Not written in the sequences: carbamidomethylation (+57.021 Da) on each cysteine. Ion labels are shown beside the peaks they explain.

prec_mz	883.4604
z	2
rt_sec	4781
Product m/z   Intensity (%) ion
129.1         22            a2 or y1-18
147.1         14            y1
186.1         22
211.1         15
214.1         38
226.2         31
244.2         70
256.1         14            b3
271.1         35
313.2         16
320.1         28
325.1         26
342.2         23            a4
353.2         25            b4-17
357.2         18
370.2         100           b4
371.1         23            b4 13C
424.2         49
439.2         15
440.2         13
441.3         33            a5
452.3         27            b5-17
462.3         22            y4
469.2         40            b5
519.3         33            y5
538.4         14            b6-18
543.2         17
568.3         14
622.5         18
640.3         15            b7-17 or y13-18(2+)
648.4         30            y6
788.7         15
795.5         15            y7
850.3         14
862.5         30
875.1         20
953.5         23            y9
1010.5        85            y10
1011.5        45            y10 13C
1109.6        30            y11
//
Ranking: {"VGVNVSTVGGTFEGPFAK": "99%"}
Mods: none
Elemental formula: C80H124N20O25
Theoretical neutral mass: 1764.9046 Da
Error: +0.9 ppm
Share of listed intensity explained: 56%
Bonds covered: 11 of 17
Neutral mass: 1764.906 Da
Residues the ladder does not order: V1-V3, S6-T7, G10-T11, P15-A17

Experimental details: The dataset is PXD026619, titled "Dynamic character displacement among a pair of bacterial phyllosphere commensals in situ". The study's record names Rhizobium sp. Leaf68 and Sphingomonas sp. Leaf257. Proteins were proteolysed with trypsin. Measured on Orbitrap Fusion (HCD). MS2 resolution: low (0.5 m/z tolerance).